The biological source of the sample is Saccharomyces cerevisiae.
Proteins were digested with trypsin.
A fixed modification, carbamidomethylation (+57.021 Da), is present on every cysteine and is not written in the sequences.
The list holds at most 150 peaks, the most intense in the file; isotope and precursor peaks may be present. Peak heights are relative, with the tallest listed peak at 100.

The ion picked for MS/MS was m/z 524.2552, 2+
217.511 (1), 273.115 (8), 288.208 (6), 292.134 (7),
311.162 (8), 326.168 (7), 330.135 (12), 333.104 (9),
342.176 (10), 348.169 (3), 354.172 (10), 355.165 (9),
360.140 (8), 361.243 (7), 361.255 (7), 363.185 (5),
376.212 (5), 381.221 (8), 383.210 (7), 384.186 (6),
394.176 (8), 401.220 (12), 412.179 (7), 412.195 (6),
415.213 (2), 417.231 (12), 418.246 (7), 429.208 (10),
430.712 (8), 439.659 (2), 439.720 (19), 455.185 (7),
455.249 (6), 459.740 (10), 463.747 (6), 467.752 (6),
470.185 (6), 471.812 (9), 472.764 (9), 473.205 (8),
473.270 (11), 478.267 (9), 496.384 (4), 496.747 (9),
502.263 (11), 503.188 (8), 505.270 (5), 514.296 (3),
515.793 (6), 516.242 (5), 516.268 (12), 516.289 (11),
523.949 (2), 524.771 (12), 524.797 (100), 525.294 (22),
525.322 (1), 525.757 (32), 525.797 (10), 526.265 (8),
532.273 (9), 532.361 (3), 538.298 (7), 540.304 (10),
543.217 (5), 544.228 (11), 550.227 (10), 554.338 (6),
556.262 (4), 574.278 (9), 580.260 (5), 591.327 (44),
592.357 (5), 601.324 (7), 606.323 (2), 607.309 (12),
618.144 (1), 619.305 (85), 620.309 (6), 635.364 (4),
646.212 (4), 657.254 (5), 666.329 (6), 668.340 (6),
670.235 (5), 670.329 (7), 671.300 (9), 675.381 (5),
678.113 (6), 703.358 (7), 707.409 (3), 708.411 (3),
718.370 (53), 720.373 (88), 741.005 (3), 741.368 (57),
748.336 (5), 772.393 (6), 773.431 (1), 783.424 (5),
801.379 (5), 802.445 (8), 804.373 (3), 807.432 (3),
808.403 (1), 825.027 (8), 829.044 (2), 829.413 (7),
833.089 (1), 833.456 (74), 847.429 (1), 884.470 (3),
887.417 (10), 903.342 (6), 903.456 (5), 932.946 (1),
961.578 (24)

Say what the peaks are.
288.208,y2
532.273,y4
619.305,y5
718.370,y6
903.456,y8
330.135,b4
429.208,b5
516.242,b6
829.413,y7-NH3
415.213,y7-NH3++
412.179,b5-NH3
620.309,y5 M+1

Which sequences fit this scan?
SGGQVSDELR
ID confidence: 99%

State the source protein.
Nuclear cap-binding protein subunit 2 (CBC2, Q08920), residues 136 to 145.

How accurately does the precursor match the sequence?
With a calculated m/z of 524.2569, the error comes to -3.2 ppm.

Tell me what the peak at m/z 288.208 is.
The peak at m/z 288.208 is the ion y2, which here means the last 2 residues (LR), charge 1+.

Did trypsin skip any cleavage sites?
No missed sites.